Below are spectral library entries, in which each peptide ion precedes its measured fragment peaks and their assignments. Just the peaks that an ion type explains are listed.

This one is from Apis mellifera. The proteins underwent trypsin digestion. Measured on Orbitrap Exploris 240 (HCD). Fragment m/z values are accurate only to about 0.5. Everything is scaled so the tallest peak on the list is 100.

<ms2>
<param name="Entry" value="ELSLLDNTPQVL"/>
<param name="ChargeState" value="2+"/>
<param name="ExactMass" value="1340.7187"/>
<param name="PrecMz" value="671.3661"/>
<m_z>132.19 215.19 225.21 231.22 243.19 312.25 330.23 425.28 426.24 443.24 456.33 457.24 538.27 556.34 868.55 886.54</m_z>
<ab>35.4 100.0 27.1 62.3 55.6 77.2 35.2 79.8 28.3 25.0 63.1 21.2 25.4 23.1 36.0 26.9</ab>
<label>"y1" "a2" "b2-H2O" "y2" "b2" "b3-H2O" "b3" "b4-H2O" "b4-H2O 13C" "b4" "y4" "y4 13C" "b5-H2O" "b5" "b8-H2O" "b8"</label>
</ms2>
Estimated confidence: 99%

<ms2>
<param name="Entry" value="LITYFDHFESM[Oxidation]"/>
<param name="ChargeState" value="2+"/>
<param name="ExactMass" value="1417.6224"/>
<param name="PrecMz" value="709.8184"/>
<m_z>120.12 136.19 166.14 199.22 227.24 253.20 310.28 328.27 529.21</m_z>
<ab>14.7 17.9 19.1 100.0 35.7 29.0 10.4 10.0 8.4</ab>
<label>"F immonium" "Y immonium" "y1" "a2" "b2" "y2" "b3-H2O" "b3" "y4"</label>
</ms2>
Estimated confidence: 99%

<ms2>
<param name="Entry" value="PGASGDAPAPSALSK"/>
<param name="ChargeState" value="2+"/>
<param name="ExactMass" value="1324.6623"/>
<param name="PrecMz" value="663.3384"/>
<m_z>127.16 129.17 147.21 155.23 198.20 216.22 226.17 234.21 295.20 313.19 347.27 370.25 418.33 467.24 485.28 556.31 602.44 603.42 673.48 724.46 770.52 771.52 841.58 842.52 1013.58 1100.73 1228.76 1229.84</m_z>
<ab>16.9 24.8 26.5 94.7 19.6 25.4 72.9 56.2 24.8 22.9 17.3 20.2 14.0 28.9 37.7 17.6 100.0 22.1 15.8 27.7 86.0 37.5 39.1 21.5 14.9 22.2 15.0 14.3</ab>
<label>"a2" "y1-H2O" "y1" "b2" "a3" "y2-H2O" "b3" "y2" "b4-H2O" "b4" "y3" "b5" "y4" "b6-H2O" "b6" "b7" "y6" "y6 13C" "y7" "b9" "y8" "y8 13C" "y9" "y9 13C" "y11" "y12" "y14" "y14 13C"</label>
</ms2>
Estimated confidence: 99%